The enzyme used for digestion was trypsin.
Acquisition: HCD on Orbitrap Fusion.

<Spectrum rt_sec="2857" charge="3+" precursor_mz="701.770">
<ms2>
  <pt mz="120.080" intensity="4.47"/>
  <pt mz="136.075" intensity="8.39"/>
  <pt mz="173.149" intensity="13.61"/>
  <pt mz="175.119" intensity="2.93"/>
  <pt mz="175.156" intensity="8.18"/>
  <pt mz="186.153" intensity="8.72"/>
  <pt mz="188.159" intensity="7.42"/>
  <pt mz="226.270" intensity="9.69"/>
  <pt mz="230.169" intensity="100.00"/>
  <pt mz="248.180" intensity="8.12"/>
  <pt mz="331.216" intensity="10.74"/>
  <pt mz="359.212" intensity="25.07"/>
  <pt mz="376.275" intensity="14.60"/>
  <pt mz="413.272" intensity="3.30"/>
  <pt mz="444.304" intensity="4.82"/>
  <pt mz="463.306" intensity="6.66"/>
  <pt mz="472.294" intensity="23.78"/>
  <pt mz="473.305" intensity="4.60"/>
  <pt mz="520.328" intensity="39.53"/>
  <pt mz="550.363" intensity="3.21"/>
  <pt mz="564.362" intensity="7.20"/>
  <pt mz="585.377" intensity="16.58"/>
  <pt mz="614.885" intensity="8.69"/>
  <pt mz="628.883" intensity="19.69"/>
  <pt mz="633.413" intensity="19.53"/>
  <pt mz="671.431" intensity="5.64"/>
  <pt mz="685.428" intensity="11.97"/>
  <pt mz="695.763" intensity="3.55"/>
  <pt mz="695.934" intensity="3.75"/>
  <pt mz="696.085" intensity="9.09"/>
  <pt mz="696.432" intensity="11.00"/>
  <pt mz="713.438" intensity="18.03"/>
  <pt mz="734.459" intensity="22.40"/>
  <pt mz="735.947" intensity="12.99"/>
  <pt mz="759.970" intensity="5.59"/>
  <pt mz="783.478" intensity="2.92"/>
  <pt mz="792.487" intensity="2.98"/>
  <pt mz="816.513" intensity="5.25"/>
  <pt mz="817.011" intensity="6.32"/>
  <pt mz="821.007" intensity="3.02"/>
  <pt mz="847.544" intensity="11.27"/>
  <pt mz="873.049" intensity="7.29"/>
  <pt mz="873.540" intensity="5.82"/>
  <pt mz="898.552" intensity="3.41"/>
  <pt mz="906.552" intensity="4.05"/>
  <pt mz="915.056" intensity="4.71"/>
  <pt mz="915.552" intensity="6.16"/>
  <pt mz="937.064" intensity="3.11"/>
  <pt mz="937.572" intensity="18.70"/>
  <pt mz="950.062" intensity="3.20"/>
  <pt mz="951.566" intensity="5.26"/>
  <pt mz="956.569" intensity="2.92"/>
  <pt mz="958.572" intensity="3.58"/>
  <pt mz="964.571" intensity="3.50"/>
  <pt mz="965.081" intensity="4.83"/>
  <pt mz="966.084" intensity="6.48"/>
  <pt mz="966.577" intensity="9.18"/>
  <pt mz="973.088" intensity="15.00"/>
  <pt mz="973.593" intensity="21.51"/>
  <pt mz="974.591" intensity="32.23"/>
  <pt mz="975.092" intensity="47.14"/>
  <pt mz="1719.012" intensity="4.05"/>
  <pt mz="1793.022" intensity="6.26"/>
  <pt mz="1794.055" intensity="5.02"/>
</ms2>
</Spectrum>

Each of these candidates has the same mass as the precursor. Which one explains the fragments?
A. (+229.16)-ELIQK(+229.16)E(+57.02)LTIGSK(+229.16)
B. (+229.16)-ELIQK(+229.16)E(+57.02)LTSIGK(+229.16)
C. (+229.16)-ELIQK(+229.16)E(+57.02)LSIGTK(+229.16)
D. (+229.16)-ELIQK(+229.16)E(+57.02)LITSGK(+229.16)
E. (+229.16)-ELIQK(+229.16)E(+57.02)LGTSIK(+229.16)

Answer: A
The counts of b and y ions that match are 19 for A, 15 for B, 13 for C, 15 for D and 13 for E.

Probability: 90%
Annotation:
230.169  cleaved tag
520.328  y3+
359.212  b1+
472.294  b2+
734.459  y5+
628.883  b6++
633.413  y4+
713.438  b4+
585.377  b3+
376.275  y1+
735.947  b8++
685.428  b7++
847.544  y6+
331.216  a1+
873.049  y11++
463.306  y2+
817.011  y10++ M+1
759.970  y9++
816.513  y10++
444.304  a2+
695.934  y8++
695.763  p-H2O+++
821.007  b10++
792.487  b9++
783.478  b9-H2O++